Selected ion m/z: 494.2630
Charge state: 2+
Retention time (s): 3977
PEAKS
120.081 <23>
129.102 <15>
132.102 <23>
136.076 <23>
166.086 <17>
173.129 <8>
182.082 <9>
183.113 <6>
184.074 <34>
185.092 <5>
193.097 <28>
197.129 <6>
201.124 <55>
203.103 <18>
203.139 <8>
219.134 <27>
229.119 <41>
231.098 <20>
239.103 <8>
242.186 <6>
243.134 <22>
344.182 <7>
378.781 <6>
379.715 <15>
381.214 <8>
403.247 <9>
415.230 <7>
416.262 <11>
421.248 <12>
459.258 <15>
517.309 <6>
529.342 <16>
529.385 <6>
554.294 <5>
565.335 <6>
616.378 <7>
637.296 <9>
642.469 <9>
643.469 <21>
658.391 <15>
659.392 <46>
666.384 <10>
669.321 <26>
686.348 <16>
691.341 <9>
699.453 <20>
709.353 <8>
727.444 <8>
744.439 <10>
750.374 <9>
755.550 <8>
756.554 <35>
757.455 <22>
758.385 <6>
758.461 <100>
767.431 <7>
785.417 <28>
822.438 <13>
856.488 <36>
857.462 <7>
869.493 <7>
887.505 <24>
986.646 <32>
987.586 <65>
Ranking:
1. GYTTALKSF	90%
Modifications: none; Calculated mass: 986.5073 Da; Share of listed intensity explained: 12%; Species: Homo sapiens; Neutral mass: 986.511 Da; Stretches of unproven order: G1-Y2, A5-L6, K7-S8
Fragment assignments:
120.081 F immonium
136.076 Y immonium
166.086 y1
193.097 a2
381.214 y3
565.335 y5
666.384 y6
767.431 y7
822.438 b8
Probable second peptide in the scan: TELLIRKL [z=2] - y1 132.102, b2 231.098, b3 344.182, y4 529.385, y5 642.469, y6 755.550

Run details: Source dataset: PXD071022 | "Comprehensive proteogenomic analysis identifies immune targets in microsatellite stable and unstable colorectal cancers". Species of origin: Homo sapiens. Take into account that no protease digestion was applied to these peptides. Instrument used: Orbitrap Ascend.